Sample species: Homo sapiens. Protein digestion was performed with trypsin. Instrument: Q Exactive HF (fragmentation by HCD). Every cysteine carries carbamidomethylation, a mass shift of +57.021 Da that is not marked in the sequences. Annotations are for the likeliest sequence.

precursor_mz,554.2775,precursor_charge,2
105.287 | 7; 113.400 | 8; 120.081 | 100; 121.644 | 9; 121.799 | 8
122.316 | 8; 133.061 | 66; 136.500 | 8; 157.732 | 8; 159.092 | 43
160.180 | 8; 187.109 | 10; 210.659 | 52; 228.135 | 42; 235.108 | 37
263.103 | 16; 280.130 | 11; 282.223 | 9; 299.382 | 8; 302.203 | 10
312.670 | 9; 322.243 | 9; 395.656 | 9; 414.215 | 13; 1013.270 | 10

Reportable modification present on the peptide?
None to report.

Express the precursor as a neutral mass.
Result 1106.540 Da; calc: (m/z − 1.00728) × 2.

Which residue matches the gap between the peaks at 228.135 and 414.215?
Observed difference: 186.080. Matching residue: tryptophan (W). Residue mass: 186.079.

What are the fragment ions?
{"Imm-F": 120.081, "y1": 133.061, "Imm-W": 159.092, "int. SV": 187.109, "b2": 228.135, "y2-NH3": 263.103, "y2": 280.130, "b3": 414.215}

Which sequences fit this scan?
LNWLSVDFN (confidence 98%)

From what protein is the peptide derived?
Prostaglandin E synthase 3 (PTGES3, Q15185), residues 96 to 104.

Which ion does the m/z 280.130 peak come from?
Assignment for m/z 280.130: y2, i.e. the last 2 residues (FN), charge 1+.